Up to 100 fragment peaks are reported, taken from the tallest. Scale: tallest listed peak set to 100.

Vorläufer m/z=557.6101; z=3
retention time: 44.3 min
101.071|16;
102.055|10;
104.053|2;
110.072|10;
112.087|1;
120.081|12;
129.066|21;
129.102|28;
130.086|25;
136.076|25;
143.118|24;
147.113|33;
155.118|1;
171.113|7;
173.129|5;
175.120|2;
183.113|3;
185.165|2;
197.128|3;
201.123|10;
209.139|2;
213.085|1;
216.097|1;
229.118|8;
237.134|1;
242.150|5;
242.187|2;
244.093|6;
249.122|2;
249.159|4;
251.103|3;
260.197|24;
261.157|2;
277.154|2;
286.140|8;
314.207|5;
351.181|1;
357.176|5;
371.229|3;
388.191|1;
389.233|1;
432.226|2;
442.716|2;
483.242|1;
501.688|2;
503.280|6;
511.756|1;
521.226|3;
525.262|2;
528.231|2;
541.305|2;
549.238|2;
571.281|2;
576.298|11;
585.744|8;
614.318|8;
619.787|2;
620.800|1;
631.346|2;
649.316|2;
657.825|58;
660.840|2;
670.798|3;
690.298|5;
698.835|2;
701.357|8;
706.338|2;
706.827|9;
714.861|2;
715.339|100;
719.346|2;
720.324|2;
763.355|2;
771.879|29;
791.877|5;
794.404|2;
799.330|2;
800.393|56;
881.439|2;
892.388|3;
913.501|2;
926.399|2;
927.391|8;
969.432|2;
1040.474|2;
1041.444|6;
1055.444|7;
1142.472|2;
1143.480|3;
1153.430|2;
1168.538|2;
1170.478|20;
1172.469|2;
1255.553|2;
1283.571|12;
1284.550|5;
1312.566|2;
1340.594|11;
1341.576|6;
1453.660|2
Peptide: AGLDYNRSYQNEIK
Probability: 99%
Modified residues: none; Calculated monoisotopic mass: 1669.8060 Da; Explained intensity: 72%; Cleavages seen: 11 of 13; Taxon: Homo sapiens
Fragment matches:
a2: 101.071
imm E: 102.055
imm R-NH3: 112.087
b2: 129.066
y1-H2O: 129.102
y1-NH3: 130.086
imm Y: 136.076
internal GL-CO: 143.118
y1: 147.113
internal GL: 171.113
internal LD-CO: 201.123
internal NE-CO: 216.097
internal LD: 229.118
b3: 242.150
y2-H2O: 242.187
internal NE: 244.093
internal SY: 251.103
y2: 260.197
internal GLD: 286.140
b4: 357.176
y3-H2O: 371.229
y4: 503.280
internal DYNR: 549.238
y9++: 576.298
y5-NH3: 614.318
y5: 631.346
y10-NH3++: 649.316
y10++: 657.825
y11-H2O++: 706.338
y11-NH3++: 706.827
y11++: 715.339
y12++: 771.879
y13-NH3++: 791.877
y6: 794.404
y13++: 800.393
y7: 881.439
b9: 1040.474
b10: 1168.538

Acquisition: The analysed material came from Homo sapiens. Experimental condition: method: Q Exactive, LC-MS/MS. Proteolytic enzyme: trypsin. Fragmentation = HCD.